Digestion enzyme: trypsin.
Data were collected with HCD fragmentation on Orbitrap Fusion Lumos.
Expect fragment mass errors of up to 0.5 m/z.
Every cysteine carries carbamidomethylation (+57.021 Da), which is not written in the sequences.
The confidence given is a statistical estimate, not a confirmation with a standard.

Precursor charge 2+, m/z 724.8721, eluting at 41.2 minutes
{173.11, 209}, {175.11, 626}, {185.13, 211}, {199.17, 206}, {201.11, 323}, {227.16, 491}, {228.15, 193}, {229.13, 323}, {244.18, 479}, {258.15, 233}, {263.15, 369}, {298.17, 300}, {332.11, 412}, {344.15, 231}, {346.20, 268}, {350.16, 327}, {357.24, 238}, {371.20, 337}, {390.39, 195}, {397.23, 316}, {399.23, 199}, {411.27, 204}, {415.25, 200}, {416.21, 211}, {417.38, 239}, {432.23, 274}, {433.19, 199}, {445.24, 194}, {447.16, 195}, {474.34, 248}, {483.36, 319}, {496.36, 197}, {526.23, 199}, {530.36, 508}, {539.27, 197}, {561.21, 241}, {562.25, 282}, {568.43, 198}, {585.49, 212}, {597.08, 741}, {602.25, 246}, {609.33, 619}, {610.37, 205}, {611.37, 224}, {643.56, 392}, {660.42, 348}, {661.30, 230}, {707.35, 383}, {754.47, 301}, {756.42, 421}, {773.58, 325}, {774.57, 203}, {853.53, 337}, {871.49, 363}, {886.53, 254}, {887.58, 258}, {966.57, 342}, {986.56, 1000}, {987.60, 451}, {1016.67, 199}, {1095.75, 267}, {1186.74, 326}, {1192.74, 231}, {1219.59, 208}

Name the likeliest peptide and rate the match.
FDSIDDLINQIR, 0.99

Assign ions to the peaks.
175.11 (y1); 416.21 (y3); 530.36 (y4); 643.56 (y5); 756.42 (y6); 871.49 (y7); 986.56 (y8); 1186.74 (y10); 263.15 (b2); 350.16 (b3); 399.23 (y3-NH3); 332.11 (b3-H2O); 445.24 (b4-H2O); 987.60 (y8 13C)

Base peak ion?
That peak, m/z 986.56, is y8: the last 8 residues (DDLINQIR), charge 1+.